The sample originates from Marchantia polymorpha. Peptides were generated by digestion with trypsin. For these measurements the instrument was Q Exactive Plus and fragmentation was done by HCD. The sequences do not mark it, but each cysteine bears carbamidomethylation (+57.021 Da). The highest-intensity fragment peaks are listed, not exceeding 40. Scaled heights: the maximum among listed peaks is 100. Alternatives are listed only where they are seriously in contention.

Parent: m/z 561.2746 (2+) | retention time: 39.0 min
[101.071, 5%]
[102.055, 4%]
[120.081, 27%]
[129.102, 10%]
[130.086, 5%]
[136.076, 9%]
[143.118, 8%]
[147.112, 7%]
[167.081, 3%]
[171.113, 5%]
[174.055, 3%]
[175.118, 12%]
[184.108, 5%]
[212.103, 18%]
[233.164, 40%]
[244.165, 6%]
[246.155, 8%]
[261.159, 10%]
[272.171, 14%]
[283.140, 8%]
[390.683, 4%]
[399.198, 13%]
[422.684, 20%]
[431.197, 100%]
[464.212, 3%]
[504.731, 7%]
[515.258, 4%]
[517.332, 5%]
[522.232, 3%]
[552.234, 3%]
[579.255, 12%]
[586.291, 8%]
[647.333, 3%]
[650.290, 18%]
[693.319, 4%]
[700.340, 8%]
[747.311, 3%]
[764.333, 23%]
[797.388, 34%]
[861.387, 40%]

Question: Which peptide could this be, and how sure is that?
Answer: {"IFPNAGM[+15.9949]EAR": "high"}

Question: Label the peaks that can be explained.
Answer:
* 431.197 = y8++
* 861.387 = y8+
* 233.164 = a2+
* 797.388 = y8-CH4SO+
* 120.081 = Imm-F
* 764.333 = y7+
* 422.684 = y8-NH3++
* 650.290 = y6+
* 212.103 = int(PN)
* 399.198 = y8-CH4SO++
* 579.255 = y5+
* 175.118 = y1+
* 261.159 = b2+
* 586.291 = y6-CH4SO+
* 700.340 = y7-CH4SO+
* 283.140 = int(PNA)
* 246.155 = y2+
* 504.731 = y9++
* 184.108 = int(PN-CO)
* 102.055 = Imm-E
* 515.258 = y5-CH4SO+
* 747.311 = y7-NH3+
* 522.232 = y4+

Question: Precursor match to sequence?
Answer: The theoretical m/z is 561.2740, which gives an error of +1.0 ppm.

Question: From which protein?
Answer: Aspartate aminotransferase (AXG93_3384s1440, A0A176WEN9), residues 229 to 238.